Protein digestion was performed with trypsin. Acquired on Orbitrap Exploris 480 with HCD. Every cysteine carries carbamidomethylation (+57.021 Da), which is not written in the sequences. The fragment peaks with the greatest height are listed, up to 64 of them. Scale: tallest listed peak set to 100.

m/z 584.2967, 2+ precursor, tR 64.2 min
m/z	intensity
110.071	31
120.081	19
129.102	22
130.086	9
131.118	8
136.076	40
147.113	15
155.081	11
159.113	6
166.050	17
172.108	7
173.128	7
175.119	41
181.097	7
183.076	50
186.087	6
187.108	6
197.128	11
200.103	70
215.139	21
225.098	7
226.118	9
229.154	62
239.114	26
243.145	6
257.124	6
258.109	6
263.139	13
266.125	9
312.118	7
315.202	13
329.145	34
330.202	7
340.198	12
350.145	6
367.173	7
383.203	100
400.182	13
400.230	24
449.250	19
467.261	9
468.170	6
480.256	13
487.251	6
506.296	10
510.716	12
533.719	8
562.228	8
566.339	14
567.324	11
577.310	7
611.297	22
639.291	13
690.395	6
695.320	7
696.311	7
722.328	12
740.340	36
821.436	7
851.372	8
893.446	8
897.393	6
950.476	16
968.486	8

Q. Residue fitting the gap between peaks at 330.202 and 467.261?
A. A residue mass of 137.059, that of histidine (H), matches the observed gap of 137.059.

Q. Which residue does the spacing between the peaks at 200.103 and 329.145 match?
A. A residue mass of 129.043, that of glutamate (E), matches the observed gap of 129.042.

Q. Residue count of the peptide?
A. Its length is 10 residues.

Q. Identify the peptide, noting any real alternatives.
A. AQEMLQHTPL, almost certain

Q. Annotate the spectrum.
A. 110.071 is immonium H; 172.108 is a_2; 183.076 is b_2-NH3; 200.103 is b_2; 229.154 is y_2; 312.118 is b_3-NH3; 329.145 is b_3; 330.202 is y_3; 367.173 is QHT internal; 449.250 is y_4-H2O; 467.261 is y_4; 480.256 is LQHT internal; 577.310 is y_5-H2O; 690.395 is y_6-H2O; 821.436 is y_7-H2O; 950.476 is y_8-H2O; 968.486 is y_8

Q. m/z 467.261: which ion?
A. Ion: y_4. m/z: 467.261. Corresponds to the last 4 residues (HTPL), charge 1+.